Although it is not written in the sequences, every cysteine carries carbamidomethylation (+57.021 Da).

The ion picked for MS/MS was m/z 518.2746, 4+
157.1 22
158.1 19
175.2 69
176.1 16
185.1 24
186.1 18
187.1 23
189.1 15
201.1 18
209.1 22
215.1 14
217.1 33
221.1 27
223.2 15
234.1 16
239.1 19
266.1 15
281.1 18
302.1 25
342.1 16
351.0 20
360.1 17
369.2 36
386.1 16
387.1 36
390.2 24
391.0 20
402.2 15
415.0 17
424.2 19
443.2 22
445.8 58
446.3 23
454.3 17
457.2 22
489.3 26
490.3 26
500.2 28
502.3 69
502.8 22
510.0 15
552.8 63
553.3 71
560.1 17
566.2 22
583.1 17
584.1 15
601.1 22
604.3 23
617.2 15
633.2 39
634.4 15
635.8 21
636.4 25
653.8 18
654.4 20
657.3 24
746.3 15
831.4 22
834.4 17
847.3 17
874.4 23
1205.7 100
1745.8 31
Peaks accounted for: 175.2 = y1 | 633.2 = y5 | 445.8 = y7²⁺ | 502.3 = y8²⁺ | 553.3 = y9²⁺ | 369.2 = y9³⁺ | 1205.7 = y10 | 653.8 = y11²⁺ | 386.1 = b3 | 457.2 = b4 | 601.1 = b6 | 157.1 = y1-H2O | 746.3 = b7-H2O | 847.3 = b8-H2O | 221.1 = a2 | 634.4 = y5 iso1
Proposed peptide: FTHAGSYTTTITRPTLFR
How sure: high, 99%
Also possible: none found
Theoretical neutral mass: 2069.0694 Da; Precursor error: -0.1 ppm; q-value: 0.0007; Protein's organism: Escherichia coli

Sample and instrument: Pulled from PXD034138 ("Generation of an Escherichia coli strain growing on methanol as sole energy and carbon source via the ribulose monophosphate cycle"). Sample origin: Escherichia coli. The peptides result from digestion with trypsin. Data acquired on Orbitrap Fusion Lumos. Fragment m/z values are accurate only to about 0.5.